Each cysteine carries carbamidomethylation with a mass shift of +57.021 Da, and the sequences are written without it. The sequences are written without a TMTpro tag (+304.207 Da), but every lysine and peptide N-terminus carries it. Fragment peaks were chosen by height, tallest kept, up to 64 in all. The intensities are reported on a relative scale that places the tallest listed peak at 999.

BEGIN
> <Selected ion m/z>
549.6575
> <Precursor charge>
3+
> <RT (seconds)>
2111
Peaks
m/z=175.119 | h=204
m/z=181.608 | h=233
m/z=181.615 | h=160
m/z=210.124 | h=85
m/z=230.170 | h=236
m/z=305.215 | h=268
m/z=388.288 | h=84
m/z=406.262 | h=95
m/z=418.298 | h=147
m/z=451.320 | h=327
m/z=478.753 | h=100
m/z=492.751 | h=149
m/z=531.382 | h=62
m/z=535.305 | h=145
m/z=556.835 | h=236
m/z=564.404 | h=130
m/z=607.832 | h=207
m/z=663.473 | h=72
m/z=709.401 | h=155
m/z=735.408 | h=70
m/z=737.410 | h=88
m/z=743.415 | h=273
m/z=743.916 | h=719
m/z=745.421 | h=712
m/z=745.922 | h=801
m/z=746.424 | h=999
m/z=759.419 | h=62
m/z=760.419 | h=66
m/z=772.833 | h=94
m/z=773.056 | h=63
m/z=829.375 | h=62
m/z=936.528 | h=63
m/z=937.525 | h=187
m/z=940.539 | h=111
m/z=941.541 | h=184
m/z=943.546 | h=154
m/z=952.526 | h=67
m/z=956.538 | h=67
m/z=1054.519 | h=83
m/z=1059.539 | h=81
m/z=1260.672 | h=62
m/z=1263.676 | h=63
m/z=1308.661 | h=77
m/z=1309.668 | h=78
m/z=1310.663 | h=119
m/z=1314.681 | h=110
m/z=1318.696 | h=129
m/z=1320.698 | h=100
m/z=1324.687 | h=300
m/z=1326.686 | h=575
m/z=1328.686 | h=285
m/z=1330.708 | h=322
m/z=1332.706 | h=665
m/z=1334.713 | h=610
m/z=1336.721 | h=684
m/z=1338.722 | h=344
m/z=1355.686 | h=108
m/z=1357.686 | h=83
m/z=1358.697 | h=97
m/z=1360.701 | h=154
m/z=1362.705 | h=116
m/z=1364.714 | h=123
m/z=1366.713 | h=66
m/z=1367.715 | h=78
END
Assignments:
  451.320 y1
  564.404 y2
  663.473 y3
  556.835 y7^2
  406.262 b1
  535.305 b2
  305.215 intact tag
Rank 1: TEANLEVLK with a sodium ion in place of a proton (+21.982 Da) (unlocalised) (40%) / other (60%)
Measured neutral mass: 1645.951 Da

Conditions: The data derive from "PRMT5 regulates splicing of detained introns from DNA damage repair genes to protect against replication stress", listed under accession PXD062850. The sample was obtained from Homo sapiens. Urea lysis, reduction and alkylation, chloroform-methanol precipitation, LysC/trypsin digestion, TMT labelling, basic pH reversed-phase fractionation (96 concatenated to 24, 12 analysed), LC-MS/MS on Orbitrap Eclipse. Sample conditions: material: Merkel cell carcinoma cells. Cleaved with trypsin. The measurements used Orbitrap Eclipse as the mass spectrometer and HCD for fragmentation.